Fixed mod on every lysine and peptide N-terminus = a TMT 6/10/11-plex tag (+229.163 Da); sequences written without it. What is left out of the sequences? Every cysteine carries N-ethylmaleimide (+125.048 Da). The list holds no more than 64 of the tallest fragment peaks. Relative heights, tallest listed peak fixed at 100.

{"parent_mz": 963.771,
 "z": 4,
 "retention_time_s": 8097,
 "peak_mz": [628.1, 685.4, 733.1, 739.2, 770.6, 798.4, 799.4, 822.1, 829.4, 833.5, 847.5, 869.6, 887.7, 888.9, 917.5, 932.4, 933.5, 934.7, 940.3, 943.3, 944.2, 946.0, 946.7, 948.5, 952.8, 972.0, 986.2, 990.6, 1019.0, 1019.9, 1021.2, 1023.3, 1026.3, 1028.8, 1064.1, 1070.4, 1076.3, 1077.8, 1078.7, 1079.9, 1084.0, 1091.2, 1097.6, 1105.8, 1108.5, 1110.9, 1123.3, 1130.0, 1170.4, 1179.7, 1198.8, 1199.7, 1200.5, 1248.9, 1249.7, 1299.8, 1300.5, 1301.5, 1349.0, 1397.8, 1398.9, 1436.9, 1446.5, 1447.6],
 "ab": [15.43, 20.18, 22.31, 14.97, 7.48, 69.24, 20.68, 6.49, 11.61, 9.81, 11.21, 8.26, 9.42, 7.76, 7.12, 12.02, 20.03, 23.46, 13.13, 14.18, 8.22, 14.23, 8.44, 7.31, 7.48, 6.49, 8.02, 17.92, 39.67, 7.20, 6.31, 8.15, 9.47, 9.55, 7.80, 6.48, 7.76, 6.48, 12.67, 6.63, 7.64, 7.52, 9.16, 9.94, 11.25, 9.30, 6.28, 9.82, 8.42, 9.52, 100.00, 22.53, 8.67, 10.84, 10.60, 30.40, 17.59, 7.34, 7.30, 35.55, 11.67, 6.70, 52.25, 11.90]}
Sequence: VDIAGIYPPVTTPFTATAEVDYGKLEENLNR
ID confidence: secure
Mods: only the fixed ones
Molecular formula: C169[13C]8H277N39[15N]2O54
Calculated monoisotopic mass: 3851.0399 Da
Protein: 4-hydroxy-2-oxoglutarate aldolase, mitochondrial (Hoga1, Q9DCU9)
Species: Mus musculus
Observed mass: 3851.055 Da
Fragment annotation: {"685.4": "b5", "733.1": "y10(2+)", "798.4": "b6", "799.4": "b6 isotope", "932.4": "y23(3+)", "933.5": "a7", "990.6": "y15(2+)", "1019.0": "y25(3+)", "1023.3": "b18(2+)", "1026.3": "y16(2+)", "1078.7": "b19-H2O(2+)", "1198.8": "y19(2+)", "1299.8": "y21(2+)", "1349.0": "y22(2+)", "1397.8": "y23(2+)", "1446.5": "y24(2+)"}

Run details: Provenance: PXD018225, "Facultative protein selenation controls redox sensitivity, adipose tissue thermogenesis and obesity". The origin of the sample is Mus musculus. The study developed a mass spectrometric method to detect selenium incorporated into proteins in place of sulfur, focusing on thermogenic adipose tissue in mice. It examined facultative selenocysteine incorporation at cysteine sites such as UCP1 C253 and the effect of dietary selenium supplementation. The digestion used trypsin. Instrument: LTQ Orbitrap Velos, CID. Fragments were measured at unit resolution, so match them within 0.5 m/z.